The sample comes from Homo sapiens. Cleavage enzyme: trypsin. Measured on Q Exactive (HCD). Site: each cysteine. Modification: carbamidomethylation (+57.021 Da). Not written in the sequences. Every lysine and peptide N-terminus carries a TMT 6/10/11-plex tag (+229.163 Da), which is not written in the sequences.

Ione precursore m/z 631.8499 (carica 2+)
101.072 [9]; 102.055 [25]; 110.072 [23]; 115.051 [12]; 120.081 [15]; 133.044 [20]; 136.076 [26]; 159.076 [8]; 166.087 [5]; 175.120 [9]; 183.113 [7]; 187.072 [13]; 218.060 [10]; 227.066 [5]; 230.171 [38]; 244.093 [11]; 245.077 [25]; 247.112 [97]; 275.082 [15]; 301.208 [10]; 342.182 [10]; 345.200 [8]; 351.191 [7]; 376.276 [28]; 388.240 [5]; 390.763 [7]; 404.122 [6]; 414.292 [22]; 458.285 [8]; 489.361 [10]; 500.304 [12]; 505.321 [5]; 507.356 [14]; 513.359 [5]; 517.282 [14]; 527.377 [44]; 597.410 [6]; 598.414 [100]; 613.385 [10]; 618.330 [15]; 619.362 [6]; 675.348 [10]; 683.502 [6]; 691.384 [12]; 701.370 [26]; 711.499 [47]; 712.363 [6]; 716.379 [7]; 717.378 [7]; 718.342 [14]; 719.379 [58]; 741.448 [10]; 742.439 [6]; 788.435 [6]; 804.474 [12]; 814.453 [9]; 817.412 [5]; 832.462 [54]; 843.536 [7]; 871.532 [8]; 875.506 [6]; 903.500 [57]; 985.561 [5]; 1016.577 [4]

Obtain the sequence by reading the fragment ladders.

The precursor ion at m/z 631.8499 carries charge 2+, so its neutral mass is 1261.685 Da.

The b ions, taken from the N-terminus, build up from a proton (1.007):
b2 388.240: +387.233 = tentatively A + S, or G + T, after taking off the terminal +229.16, order unknown
b3 517.282: +129.042 = E
b4 618.330: +101.048 = T
b5 719.379: +101.049 = T
b6 832.462: +113.083 = L/I
b7 903.500: +71.038 = A
b8 1016.577: +113.077 = L/I
From the last b ion to the whole peptide (MH+, less water): 228.10 = tentatively D + L/I, or E + V, or M + P, or N + N, order unknown

Together the steps give {387.233}ETTLAL{228.10}, with each open stretch written as its mass. Mass does not tell L from I, so L stands for either.

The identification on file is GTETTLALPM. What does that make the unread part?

- (tmt)-GT: calculated 387.232, observed 387.233
- PM: calculated 228.093, observed 228.10
Total: 1261.679 Da calculated, 1261.685 Da from the precursor.

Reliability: near certain
Assigned peaks: 102.055 (immonium E); 230.171 (cleaved tag); 247.112 (y2); 388.240 (b2); 517.282 (b3); 618.330 (b4); 691.384 (a5); 701.370 (b5-H2O); 719.379 (b5); 814.453 (b6-H2O); 832.462 (b6); 875.506 (a7); 903.500 (b7); 1016.577 (b8)